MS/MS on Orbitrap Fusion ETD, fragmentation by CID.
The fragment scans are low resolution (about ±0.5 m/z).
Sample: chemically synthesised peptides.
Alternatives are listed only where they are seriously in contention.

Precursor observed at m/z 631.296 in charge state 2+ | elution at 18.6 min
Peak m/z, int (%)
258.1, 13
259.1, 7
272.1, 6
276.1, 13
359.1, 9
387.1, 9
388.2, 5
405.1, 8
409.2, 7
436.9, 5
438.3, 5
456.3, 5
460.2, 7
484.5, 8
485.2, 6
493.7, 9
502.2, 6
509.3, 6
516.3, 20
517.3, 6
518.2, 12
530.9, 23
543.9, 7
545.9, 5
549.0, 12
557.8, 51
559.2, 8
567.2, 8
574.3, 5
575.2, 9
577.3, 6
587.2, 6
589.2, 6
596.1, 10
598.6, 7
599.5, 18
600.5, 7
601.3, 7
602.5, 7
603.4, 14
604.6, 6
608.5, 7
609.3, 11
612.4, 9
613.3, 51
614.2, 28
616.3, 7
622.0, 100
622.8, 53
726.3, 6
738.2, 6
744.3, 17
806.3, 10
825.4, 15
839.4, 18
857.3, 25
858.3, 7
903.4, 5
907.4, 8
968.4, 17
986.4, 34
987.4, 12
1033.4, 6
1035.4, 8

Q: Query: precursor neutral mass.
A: M = (m/z − 1.00728) × 2 = 1260.577 Da.

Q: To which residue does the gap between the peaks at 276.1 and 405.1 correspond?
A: Subtraction gives 129.0, which matches the residue mass of glutamate (E) (129.0).

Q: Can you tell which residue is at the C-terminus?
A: Glutamate, E.

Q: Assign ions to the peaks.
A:
* 258.1 = y_2-H2O
* 272.1 = a_3
* 276.1 = y_2
* 387.1 = y_3-H2O
* 405.1 = y_3
* 438.3 = b_4-H2O
* 456.3 = b_4
* 493.7 = b_8 2+
* 518.2 = y_4
* 557.8 = b_9 2+ or y_9-H2O 2+
* 567.2 = y_9 2+
* 616.3 = b_5
* 622.0 = prec-H2O 2+
* 726.3 = b_6-H2O
* 744.3 = b_6
* 806.3 = y_6
* 839.4 = b_7-H2O
* 857.3 = b_7
* 858.3 = b_7 isotope
* 968.4 = b_8-H2O
* 986.4 = b_8
* 987.4 = b_8 isotope
* 1033.4 = y_8

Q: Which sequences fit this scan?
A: EVARC(+57.02)QLEQE
ID confidence: 0.99